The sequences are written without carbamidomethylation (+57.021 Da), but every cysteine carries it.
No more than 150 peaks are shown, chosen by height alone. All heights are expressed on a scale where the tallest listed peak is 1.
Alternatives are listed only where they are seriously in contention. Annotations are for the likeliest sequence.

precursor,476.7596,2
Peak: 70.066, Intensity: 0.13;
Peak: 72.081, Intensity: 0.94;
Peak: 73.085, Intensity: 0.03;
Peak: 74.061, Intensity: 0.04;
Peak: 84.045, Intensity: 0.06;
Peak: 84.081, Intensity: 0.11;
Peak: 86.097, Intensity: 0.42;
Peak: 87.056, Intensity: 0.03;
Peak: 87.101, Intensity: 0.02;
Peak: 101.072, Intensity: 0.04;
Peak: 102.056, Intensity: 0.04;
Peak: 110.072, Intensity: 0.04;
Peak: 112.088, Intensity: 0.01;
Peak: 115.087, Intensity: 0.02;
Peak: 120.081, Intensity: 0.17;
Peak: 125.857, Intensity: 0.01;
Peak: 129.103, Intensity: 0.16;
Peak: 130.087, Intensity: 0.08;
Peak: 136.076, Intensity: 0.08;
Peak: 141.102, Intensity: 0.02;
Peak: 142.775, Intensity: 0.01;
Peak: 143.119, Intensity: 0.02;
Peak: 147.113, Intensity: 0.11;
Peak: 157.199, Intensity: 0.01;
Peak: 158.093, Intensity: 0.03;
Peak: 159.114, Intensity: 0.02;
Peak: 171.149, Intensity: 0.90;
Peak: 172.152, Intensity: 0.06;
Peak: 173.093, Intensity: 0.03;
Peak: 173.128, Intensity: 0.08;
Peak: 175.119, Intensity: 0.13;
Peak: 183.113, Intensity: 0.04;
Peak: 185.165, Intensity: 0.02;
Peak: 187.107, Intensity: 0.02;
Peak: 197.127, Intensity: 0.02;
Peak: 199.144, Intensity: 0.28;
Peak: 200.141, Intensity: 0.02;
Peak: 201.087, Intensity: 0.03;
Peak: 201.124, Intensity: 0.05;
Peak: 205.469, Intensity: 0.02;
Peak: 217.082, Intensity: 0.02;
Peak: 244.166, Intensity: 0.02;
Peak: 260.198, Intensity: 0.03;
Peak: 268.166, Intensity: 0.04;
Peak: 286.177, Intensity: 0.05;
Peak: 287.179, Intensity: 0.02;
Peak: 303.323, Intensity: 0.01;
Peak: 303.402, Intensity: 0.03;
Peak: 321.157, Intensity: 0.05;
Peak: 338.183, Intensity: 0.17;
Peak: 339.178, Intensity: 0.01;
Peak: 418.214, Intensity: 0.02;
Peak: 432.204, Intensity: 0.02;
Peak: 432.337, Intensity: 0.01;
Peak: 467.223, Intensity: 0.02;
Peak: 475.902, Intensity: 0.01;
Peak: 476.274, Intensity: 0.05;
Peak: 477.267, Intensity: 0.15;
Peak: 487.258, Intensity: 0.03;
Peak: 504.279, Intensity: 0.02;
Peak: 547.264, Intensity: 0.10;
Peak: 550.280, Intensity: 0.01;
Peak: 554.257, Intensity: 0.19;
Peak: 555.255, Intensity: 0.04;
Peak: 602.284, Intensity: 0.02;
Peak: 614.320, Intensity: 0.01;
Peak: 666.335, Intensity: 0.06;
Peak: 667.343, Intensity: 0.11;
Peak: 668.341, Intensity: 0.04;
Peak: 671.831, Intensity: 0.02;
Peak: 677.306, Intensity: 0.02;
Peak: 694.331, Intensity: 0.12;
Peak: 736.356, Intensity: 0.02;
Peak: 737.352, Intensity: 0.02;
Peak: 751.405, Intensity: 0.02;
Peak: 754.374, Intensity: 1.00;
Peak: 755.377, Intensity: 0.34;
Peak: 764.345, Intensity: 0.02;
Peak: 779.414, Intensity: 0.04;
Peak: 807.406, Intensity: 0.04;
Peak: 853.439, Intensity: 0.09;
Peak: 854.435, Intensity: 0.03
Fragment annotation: 175.119 y1; 338.183 y2; 467.223 y3; 554.257 y4; 667.343 y5; 754.374 y6; 853.439 y7; 199.144 b2; 286.177 b3; 158.093 y1-NH3; 321.157 y2-NH3; 736.356 y6-H2O; 268.166 b3-H2O; 171.149 a2; 159.114 int. VS-CO; 173.128 int. SL-CO; 183.113 int. SL-H2O; 187.107 int. VS; 201.124 int. SL; 217.082 int. SE; 72.081 immonium V; 84.045 immonium E-H2O; 86.097 immonium L/I; 102.056 immonium E; 112.088 immonium R-NH3; 136.076 immonium Y; 73.085 immonium V 13C; 87.101 immonium L/I 13C; 172.152 a2 13C; 287.179 b3 13C; 555.255 y4 13C; 668.341 y5 13C; 755.377 y6 13C; 854.435 y7 13C
Candidates, best first: {"VVSLSEYR": "99%"}
Formula: C42H69N11O14
Monoisotopic mass: 951.5025 Da
Share of listed intensity explained: 72%
Bond coverage: 7 of 7
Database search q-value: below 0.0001
Protein match: Nucleolar protein 56 (NOP56, O00567)
Residues: 271-278

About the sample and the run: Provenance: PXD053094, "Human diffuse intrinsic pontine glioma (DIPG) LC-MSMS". The sample was taken from Homo sapiens. Conditions of this sample: material: anti-Flag immunoprecipitate from whole-cell lysate; extract: Flag affinity pull-down, SDS-PAGE gel bands. Protease: trypsin. Run on Q Exactive HF, fragmented with HCD.